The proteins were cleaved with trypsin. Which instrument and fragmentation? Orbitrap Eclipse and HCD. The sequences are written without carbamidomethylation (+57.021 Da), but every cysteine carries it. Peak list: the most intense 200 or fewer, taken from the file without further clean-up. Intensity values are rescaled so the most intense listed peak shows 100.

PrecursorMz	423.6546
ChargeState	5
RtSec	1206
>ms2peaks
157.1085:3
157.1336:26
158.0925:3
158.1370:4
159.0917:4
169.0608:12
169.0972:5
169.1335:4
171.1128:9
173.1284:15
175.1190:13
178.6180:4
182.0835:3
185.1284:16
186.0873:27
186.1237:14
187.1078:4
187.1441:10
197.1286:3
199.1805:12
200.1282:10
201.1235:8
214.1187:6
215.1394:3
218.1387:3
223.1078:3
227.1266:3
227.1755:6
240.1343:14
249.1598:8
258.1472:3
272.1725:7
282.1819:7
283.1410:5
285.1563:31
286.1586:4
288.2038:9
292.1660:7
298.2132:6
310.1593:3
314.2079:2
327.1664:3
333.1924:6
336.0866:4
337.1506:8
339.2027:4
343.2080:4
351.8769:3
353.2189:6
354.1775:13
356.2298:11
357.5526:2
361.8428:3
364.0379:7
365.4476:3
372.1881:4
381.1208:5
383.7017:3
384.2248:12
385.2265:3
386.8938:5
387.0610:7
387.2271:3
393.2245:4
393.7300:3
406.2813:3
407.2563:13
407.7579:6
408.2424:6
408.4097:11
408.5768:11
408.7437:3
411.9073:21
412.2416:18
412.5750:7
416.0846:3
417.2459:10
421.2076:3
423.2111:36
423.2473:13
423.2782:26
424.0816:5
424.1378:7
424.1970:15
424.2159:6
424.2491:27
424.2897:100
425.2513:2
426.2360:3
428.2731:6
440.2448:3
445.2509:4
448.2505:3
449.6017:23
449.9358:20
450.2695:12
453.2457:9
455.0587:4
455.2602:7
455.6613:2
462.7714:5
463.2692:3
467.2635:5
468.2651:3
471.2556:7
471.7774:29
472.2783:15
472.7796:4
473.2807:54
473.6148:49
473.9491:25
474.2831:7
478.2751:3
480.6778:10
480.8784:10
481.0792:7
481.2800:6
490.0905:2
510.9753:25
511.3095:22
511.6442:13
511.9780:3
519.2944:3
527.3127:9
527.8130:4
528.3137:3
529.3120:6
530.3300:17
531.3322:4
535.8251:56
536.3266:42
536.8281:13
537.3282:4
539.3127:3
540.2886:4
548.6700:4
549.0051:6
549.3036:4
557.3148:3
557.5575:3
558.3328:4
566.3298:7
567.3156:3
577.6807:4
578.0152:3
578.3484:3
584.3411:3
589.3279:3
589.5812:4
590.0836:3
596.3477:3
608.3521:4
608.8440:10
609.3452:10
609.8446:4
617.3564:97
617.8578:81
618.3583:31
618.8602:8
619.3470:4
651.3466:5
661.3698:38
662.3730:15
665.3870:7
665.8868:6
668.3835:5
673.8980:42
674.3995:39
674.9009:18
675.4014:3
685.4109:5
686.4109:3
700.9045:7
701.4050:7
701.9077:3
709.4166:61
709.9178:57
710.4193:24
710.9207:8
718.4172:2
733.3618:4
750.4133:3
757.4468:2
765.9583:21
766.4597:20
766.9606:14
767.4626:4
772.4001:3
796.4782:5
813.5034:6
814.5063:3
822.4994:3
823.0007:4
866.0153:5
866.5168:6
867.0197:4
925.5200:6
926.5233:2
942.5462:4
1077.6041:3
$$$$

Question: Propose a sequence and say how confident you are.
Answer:
#1 VANVSLLALYKEKKERPR, probability 99%

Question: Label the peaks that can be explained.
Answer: y1-H2O (157.11); int. LA-CO (157.13); y1-NH3 (158.09); int. LA-CO 13C (158.14); int. VS-H2O (169.10); b2 (171.11); int. SL-CO (173.13); y1 (175.12); int. LA (185.13); int. AN (186.09); int. NV-CO (186.12); int. VS (187.11); int. LL-CO (199.18); int. SL (201.12); int. NV (214.12); int. LL (227.18); int. KE-H2O (240.13); int. KE (258.15); y2 (272.17); b3 (285.16); b3 13C (286.16); int. YK (292.17); int. LLA (298.21); int. SLL (314.21); y5++ (343.21); a4 (356.23); y8+++ (357.55); int. ANVS (372.19); b4 (384.22); b4 13C (385.23); y6++ (407.26); y6++ 13C (407.76); y9+++ (411.91); y9+++ 13C (412.24); y9+++ 13C2 (412.58); int. YKE (421.21); y3 (428.27); y10+++ (449.60); y10+++ 13C (449.94); y10+++ 13C2 (450.27); b5-H2O (453.25); y7-H2O++ (462.77); y7-H2O++ 13C (463.27); b5 (471.26); y7++ (471.78); y7++ 13C (472.28); y7++ 13C2 (472.78); y11+++ (473.28); y11+++ 13C (473.61); y11+++ 13C2 (473.95); y11+++ 13C3 (474.28); y12+++ (510.98); y12+++ 13C (511.31); y12+++ 13C2 (511.64); y12+++ 13C3 (511.98); y8-NH3++ (527.31); y8-NH3++ 13C (527.81); y8-NH3++ 13C2 (528.31); y8++ (535.83); y8++ 13C (536.33); y8++ 13C2 (536.83); y8++ 13C3 (537.33); y4-NH3 (540.29); y13+++ (548.67); y13+++ 13C (549.01); int. YKEK (549.30); y4 (557.31); b6-H2O (566.33); b6-NH3 (567.32); y14+++ (577.68); y14+++ 13C (578.02); y14+++ 13C2 (578.35); b6 (584.34); y9-H2O++ (608.35); y9-NH3++ (608.84); y9-NH3++ 13C (609.35); y9-NH3++ 13C2 (609.84); y9++ (617.36); y9++ 13C (617.86); y9++ 13C2 (618.36); y9++ 13C3 (618.86); y10-NH3++ (665.39); y10-NH3++ 13C (665.89); y5-NH3 (668.38); y10++ (673.90); y10++ 13C (674.40); y10++ 13C2 (674.90); y10++ 13C3 (675.40); y5 (685.41); y5 13C (686.41); y11-NH3++ (700.90); y11-NH3++ 13C (701.41); y11-NH3++ 13C2 (701.91); y11++ (709.42); y11++ 13C (709.92); y11++ 13C2 (710.42); y11++ 13C3 (710.92); y12-NH3++ (757.45); y12++ (765.96); y12++ 13C (766.46); y12++ 13C2 (766.96); y12++ 13C3 (767.46); y6-NH3 (796.48); y6 (813.50); y6 13C (814.51); y13++ (822.50); y13++ 13C (823.00); y14++ (866.02); y14++ 13C (866.52); y14++ 13C2 (867.02); y7-NH3 (925.52); y7-NH3 13C (926.52); y7 (942.55)

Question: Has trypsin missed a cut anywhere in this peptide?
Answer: 3 altogether: after K11, K13 and K14.